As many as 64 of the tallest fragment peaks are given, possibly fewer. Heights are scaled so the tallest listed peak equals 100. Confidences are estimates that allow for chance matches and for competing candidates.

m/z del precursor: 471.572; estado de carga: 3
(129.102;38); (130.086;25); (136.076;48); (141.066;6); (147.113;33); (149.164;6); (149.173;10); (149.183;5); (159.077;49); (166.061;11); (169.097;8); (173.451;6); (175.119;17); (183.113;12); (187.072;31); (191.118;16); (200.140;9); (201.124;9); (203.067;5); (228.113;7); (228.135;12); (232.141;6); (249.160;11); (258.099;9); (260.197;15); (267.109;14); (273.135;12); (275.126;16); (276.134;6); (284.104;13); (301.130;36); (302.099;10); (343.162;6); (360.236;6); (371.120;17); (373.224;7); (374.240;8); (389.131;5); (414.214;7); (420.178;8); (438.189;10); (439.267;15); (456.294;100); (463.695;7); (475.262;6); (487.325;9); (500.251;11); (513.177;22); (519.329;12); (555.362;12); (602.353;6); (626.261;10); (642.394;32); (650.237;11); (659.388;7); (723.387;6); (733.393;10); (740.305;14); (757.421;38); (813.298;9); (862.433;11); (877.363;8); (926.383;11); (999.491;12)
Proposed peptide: IYHHEMDINIK (almost certain)
Modified residues: none
Calculated monoisotopic mass: 1411.6918 Da
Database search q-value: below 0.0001
Protein's organism: Fusobacterium nucleatum
Observed mass: 1411.694 Da
Stretches of unproven order: I1-H3
Fragment matches: 129.102 [y1-H2O]; 130.086 [y1-NH3]; 136.076 [immonium Y]; 147.113 [y1]; 249.160 [a2]; 260.197 [y2]; 343.162 [internal DIN]; 374.240 [y3]; 414.214 [b3]; 438.189 [internal YHH]; 463.695 [b7++]; 487.325 [y4]; 500.251 [y8++]; 513.177 [internal HEMD]; 602.353 [y5]; 733.393 [y6]; 862.433 [y7]; 926.383 [b7]; 999.491 [y8]
Probable second peptide in the scan: DADSVPALR/2 at m/z 472.24, with 175.119 [y1]; 187.072 [b2]; 302.099 [b3]; 389.131 [b4]; 456.294 [y4]; 555.362 [y5]; 642.394 [y6]; 757.421 [y7]

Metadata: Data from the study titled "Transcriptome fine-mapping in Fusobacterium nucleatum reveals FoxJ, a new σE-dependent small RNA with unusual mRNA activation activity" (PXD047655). Origin (species): Fusobacterium nucleatum subsp. nucleatum ATCC 23726. The sample: strain: ATCC 23726; material: cells; genome: NZ_CP028109.1. Digestion was done with trypsin. Run on Orbitrap Fusion, fragmented with HCD.